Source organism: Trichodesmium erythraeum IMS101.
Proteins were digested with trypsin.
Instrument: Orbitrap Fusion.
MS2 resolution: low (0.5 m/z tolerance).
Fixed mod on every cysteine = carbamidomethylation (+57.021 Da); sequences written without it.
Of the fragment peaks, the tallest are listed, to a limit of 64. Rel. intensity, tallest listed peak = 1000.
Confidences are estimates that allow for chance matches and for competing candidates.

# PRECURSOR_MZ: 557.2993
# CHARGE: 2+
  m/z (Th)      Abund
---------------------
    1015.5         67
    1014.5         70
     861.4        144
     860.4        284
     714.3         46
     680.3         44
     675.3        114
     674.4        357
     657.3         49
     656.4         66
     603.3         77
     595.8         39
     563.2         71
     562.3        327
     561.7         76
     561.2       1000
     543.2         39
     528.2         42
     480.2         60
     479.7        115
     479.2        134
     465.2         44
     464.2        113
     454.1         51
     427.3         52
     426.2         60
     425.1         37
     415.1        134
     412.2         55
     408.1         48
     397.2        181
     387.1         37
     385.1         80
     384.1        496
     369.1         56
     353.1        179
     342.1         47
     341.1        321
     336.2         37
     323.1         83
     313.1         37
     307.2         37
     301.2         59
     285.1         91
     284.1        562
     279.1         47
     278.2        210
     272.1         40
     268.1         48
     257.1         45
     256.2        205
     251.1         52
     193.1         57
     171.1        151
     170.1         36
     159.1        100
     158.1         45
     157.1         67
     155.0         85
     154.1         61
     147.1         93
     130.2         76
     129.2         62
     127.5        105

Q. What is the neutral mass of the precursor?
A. The m/z less the proton mass (1.00728), all multiplied by 2, is 1112.584 Da.

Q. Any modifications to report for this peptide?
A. Modifications to report: none.

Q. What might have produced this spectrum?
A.
1. VGPWLPWMK [high]

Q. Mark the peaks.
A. 147.1: y1, 278.2: y2, 464.2: y3, 561.2: y4, 674.4: y5, 860.4: y6, 479.2: y7(2+), 1014.5: y8, 157.1: b2, 656.4: y5-H2O, 412.2: a4, 159.1: immonium W, 465.2: y3 iso1, 675.3: y5 iso1, 861.4: y6 iso1

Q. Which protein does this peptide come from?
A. DUF1838 domain-containing protein (Tery_1992, Q113T1), residues 185 to 193.